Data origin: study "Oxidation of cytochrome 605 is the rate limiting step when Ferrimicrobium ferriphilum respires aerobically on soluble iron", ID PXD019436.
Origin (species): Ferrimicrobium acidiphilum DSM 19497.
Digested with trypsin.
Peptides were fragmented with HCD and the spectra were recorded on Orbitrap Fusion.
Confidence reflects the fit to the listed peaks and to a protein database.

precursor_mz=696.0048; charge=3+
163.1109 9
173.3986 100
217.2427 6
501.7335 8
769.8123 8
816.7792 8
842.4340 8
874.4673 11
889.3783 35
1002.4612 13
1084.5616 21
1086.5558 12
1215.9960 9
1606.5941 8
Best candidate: VKDLDVDGLELGDDAFDHL (tentative)
Measured neutral mass: 2084.993 Da
Marked peaks: 501.7335 y9++, 842.4340 b8, 889.3783 y8, 1002.4612 y9, 1084.5616 b10